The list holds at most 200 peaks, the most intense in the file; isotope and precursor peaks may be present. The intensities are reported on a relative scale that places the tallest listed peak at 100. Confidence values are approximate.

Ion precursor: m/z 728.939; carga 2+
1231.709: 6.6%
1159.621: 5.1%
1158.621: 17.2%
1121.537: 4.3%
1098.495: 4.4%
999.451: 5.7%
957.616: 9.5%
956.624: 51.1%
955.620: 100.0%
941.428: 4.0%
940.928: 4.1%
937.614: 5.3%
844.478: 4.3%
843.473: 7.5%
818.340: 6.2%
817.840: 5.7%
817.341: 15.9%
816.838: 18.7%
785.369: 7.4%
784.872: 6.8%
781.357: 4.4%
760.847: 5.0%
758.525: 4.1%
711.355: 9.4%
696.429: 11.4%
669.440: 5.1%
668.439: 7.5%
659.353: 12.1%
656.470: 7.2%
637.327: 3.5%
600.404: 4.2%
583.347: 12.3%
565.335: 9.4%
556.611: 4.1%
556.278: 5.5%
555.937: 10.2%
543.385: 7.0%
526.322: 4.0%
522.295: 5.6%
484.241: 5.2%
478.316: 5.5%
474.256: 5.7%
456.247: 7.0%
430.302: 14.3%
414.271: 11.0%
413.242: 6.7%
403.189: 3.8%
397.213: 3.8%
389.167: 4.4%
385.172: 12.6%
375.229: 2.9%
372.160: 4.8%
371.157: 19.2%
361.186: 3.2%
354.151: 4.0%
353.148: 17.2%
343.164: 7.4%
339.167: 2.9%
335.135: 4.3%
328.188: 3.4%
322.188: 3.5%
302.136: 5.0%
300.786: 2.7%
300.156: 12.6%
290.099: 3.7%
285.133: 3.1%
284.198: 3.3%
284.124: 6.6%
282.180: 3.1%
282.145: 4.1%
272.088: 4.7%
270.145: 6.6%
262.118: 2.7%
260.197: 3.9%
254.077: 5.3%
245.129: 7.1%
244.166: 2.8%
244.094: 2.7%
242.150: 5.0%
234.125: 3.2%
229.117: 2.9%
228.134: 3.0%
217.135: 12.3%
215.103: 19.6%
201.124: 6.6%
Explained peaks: 215.103 b_2, 260.197 y_2, 272.088 int(DSS-H2O), 282.145 int(PTT-H2O), 284.124 b_3-H2O, 284.198 int(LLG), 290.099 int(DSS), 300.156 int(PTT), 302.136 b_3, 371.157 b_4-H2O, 372.160 b_4-H2O isotope, 389.167 b_4, 413.242 int(IPTT), 430.302 y_4, 478.316 y_9^2+, 484.241 b_5-H2O, 526.322 int(PTTLL), 543.385 y_5, 583.347 int(PTTLLG), 656.470 y_6, 937.614 y_9-H2O, 955.620 y_9, 956.624 y_9 isotope
Candidate: VDSSIPTTLLGILK (99%)
Modified residues: none | Molecular formula: C66H117N15O21 | Theoretical neutral mass: 1455.8548 Da | From protein: Fumarylacetoacetate hydrolase domain-containing protein 2 (LOC113514344, A0A6J1WIK1) | Organism: Galleria mellonella | Precursor neutral mass: 1455.863 Da | Order not fixed by the main ion series: V1-D2, P6-T8, G11-I12, L13-K14

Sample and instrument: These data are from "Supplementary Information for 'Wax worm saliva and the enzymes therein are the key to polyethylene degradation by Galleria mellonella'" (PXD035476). The biological source of the sample is Galleria mellonella. Sample conditions: material: saliva; time: larva; medium: beeswax. Protease for the digest: trypsin. The spectra were recorded on Q Exactive HF.